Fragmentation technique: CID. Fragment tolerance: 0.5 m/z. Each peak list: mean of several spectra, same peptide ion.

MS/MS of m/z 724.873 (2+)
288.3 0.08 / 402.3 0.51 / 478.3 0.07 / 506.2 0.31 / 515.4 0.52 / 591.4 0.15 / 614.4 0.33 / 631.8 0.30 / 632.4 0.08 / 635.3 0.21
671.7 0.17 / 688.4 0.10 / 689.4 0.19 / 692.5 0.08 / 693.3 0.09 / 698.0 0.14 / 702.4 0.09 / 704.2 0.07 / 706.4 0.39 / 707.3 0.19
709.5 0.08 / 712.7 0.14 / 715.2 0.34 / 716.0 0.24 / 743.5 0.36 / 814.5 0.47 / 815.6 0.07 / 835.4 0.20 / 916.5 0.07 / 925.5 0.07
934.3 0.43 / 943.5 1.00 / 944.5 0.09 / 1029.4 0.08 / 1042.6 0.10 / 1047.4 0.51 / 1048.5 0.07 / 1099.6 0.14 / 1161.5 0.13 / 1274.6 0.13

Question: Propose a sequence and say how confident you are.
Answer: ADYGVEAEVINLR (0.99)

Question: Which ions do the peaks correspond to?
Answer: y2 288.3, y3 402.3, a5 478.3, b5 506.2, y4 515.4, y5 614.4, y11^2+ 631.8, b6 635.3, b7-18 688.4, y12^2+ 689.4, b7 706.4, b7 iso1 707.3, y6 743.5, y7 814.5, y7 iso1 815.6, b8 835.4, b9-18 916.5, y8-18 925.5, b9 934.3, y8 943.5, y8 iso1 944.5, b10-18 1029.4, y9 1042.6, b10 1047.4, b10 iso1 1048.5, y10 1099.6, b11 1161.5, b12 1274.6